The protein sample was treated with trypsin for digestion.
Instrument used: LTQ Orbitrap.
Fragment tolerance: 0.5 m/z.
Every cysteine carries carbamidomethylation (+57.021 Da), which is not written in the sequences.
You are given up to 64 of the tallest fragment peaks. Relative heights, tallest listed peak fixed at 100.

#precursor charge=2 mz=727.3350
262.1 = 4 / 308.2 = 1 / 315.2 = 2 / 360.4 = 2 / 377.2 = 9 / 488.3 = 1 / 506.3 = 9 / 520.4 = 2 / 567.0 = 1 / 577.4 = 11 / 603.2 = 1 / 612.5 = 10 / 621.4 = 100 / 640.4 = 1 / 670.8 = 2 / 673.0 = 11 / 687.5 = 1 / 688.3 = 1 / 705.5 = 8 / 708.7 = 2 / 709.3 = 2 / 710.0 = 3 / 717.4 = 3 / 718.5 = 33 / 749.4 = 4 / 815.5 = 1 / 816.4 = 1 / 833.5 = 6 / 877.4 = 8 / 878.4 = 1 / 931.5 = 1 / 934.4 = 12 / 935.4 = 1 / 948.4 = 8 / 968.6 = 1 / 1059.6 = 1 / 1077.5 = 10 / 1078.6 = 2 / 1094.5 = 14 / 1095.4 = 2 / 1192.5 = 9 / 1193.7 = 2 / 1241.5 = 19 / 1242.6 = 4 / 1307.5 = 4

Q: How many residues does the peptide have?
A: Peptide length = 12 residues.

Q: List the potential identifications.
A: LVFCTQQAEDDK
Assignment confidence: almost certain
Other possibilities: none found

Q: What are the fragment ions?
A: 262.1 y(2), 377.2 y(3), 506.3 y(4), 577.4 y(5), 705.5 y(6), 833.5 y(7), 934.4 y(8), 1094.5 y(9), 1241.5 y(10), 360.4 b(3), 520.4 b(4), 749.4 b(6), 877.4 b(7), 948.4 b(8), 1077.5 b(9), 1192.5 b(10), 1307.5 b(11), 612.5 y(10)-H2O++, 621.4 b(5) or y(10)++, 718.5 p-H2O++, 878.4 b(7) 13C, 935.4 y(8) 13C, 1078.6 b(9) 13C, 1095.4 y(9) 13C, 1193.7 b(10) 13C, 1242.6 y(10) 13C

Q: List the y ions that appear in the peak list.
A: y2, y3, y4, y5, y6, y7, y8, y9 and y10.

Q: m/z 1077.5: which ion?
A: At m/z 1077.5 the ion is b(9), which denotes the first 9 residues (LVFCTQQAE), charge 1+.